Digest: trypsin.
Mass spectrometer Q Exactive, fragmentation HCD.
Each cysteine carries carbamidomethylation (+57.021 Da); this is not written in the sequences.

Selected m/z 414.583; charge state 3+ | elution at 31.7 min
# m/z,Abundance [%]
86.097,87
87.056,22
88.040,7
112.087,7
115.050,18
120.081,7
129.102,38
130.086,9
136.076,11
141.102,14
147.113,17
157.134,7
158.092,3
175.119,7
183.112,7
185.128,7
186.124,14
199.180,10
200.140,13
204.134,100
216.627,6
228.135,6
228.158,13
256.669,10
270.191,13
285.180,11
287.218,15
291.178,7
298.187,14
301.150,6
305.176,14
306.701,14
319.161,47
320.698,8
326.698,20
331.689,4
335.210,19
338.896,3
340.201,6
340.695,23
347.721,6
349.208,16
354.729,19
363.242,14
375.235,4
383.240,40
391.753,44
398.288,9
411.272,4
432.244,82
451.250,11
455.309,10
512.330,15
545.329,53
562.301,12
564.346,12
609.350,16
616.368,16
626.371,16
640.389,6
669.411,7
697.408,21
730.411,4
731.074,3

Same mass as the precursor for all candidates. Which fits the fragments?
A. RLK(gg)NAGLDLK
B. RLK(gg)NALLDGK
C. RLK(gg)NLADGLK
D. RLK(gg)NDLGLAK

Pick B, RLK(gg)NALLDGK. Match counts for b and y ions: 10 for A, 14 for B, 9 for C and 7 for D.

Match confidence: 0.99
Labelled peaks:
mz,ion
147.113,y1
204.134,y2
319.161,y3
432.244,y4
216.627,y4 2+
545.329,y5
616.368,y6
730.411,y7
270.191,b2
512.330,b3
256.669,b3 2+
626.371,b4
697.408,b5
349.208,b5 2+
129.102,y1-H2O
130.086,y1-NH3
186.124,y2-H2O
301.150,y3-H2O
609.350,b4-NH3
305.176,b4-NH3 2+
340.201,b5-H2O 2+
340.695,b5-NH3 2+
669.411,a5
157.134,int AL-CO
185.128,int AL
86.097,L/I immonium
87.056,N immonium
88.040,D immonium
112.087,R-NH3 immonium